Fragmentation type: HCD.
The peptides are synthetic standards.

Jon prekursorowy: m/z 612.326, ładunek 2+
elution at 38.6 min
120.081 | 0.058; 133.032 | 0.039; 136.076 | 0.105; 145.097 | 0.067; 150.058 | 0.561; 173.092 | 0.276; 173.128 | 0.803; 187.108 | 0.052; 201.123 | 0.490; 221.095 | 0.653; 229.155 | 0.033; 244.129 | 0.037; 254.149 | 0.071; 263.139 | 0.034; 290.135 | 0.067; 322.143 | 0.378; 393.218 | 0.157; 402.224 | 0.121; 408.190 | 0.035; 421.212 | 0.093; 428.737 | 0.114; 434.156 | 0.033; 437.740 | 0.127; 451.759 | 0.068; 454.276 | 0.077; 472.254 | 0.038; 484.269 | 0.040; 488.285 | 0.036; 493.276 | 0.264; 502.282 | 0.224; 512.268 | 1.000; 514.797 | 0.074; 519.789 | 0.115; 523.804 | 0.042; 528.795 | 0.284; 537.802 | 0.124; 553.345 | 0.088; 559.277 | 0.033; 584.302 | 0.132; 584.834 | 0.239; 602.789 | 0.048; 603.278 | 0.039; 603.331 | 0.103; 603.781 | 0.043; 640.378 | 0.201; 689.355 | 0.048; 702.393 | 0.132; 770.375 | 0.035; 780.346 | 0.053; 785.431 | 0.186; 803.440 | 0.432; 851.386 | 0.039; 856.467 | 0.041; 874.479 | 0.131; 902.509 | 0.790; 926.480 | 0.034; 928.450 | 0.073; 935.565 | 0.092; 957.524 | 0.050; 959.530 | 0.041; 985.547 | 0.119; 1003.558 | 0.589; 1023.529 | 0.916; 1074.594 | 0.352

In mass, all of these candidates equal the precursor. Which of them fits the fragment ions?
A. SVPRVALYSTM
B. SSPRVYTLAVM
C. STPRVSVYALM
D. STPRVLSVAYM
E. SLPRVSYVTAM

E, that is, SLPRVSYVTAM. b and y ion matches: 4 for A, 3 for B, 4 for C, 3 for D and 20 for E.

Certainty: 99%
Assignments:
* 136.076 = imm Y
* 145.097 = internal-TA-28
* 150.058 = y_1
* 173.092 = internal-TA
* 173.128 = a_2
* 187.108 = internal-VS
* 201.123 = b_2
* 221.095 = y_2
* 263.139 = internal-YV
* 322.143 = y_3
* 393.218 = b_7-18^2
* 402.224 = b_7^2
* 421.212 = y_4
* 451.759 = b_8^2
* 454.276 = b_4
* 493.276 = b_9-18^2
* 502.282 = b_9^2
* 512.268 = y_9^2
* 528.795 = b_10-18^2
* 537.802 = b_10^2
* 553.345 = b_5
* 640.378 = b_6
* 702.393 = internal-PRVSYV
* 770.375 = y_7
* 785.431 = b_7-18
* 803.440 = b_7
* 902.509 = b_8
* 926.480 = y_8
* 985.547 = b_9-18
* 1003.558 = b_9
* 1023.529 = y_9
* 1074.594 = b_10